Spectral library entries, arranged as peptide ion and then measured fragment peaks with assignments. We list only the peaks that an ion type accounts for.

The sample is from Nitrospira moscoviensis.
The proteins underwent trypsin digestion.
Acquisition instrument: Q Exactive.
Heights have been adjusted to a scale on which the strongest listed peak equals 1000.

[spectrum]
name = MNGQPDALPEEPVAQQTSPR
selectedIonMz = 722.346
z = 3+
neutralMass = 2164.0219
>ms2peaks
169.132 | 431 <internal PV-CO>; 175.118 | 277 <y1>; 197.127 | 261 <internal PV>; 199.106 | 329 <internal PE-CO>; 227.101 | 666 <internal PE>; 246.088 | 245 <b2>; 284.123 | 250 <internal PDA>; 303.110 | 254 <b3>
356.144 | 590 <internal PEE>; 359.200 | 271 <y3>; 431.168 | 208 <b4>; 492.264 | 334 <y9²⁺>; 588.308 | 307 <y5>; 716.361 | 412 <y6>; 787.403 | 807 <y7>; 886.468 | 234 <y8>
983.523 | 1000 <y9>
Posterior probability: 0.99